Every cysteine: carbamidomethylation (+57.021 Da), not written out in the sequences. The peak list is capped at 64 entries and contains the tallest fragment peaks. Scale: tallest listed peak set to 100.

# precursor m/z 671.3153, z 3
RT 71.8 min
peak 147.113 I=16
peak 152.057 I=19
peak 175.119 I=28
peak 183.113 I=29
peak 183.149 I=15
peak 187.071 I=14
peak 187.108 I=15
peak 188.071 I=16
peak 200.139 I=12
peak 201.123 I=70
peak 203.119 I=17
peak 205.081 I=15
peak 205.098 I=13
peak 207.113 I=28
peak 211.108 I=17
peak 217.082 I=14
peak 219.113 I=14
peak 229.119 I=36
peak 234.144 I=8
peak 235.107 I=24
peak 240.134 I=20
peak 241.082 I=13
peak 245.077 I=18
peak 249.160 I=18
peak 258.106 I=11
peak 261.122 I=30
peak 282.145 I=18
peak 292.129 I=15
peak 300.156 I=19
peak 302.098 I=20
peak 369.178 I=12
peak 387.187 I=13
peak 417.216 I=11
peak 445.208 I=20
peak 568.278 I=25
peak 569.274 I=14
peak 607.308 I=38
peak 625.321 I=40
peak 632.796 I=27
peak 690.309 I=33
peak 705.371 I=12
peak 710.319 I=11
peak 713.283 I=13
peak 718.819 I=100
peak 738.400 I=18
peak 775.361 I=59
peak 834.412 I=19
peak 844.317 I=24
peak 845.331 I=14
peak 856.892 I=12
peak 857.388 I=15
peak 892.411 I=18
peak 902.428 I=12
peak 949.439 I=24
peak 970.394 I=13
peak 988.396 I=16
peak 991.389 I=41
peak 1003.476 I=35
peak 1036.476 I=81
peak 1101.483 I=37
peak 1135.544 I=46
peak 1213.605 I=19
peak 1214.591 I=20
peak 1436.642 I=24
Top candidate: EVAYLGN[Deamidated]EVSDEECLKR
How sure: confident
Mods: deamidation on N7
Chemical formula: C84H134N22O33S
Precursor mass error: +1.8 ppm
Matched intensity: 55%
Bonds covered: 12 of 16
Species: Homo sapiens
Neutral mass: 2010.924 Da
Interpreted peaks:
175.119: y1
187.108: VS internal
200.139: y3-NH3²⁺
201.123: a2
207.113: AY-CO internal
211.108: b2-H2O
217.082: N[Deamidated]E-CO internal
229.119: b2
235.107: AY internal
245.077: N[Deamidated]E internal
282.145: b3-H2O
300.156: b3
302.098: GN[Deamidated]E internal
445.208: b4-H2O
568.278: y9²⁺
632.796: y10²⁺
690.309: y11²⁺
705.371: y5
718.819: y12²⁺
775.361: y13²⁺
834.412: y6
856.892: y14²⁺
857.388: y14²⁺+i
892.411: y15²⁺
949.439: y7
1036.476: y8
1135.544: y9
1436.642: y12

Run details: This sample is of Homo sapiens origin. Sample details: material: peripheral blood mononuclear cell nuclear extract; treatment: none (nuclear proteome); extract: nuclear extract, FASP digest; method: label-free, SAX fractionation; fraction: SAX pH 3. Cleavage enzyme: trypsin. Fragmentation = HCD.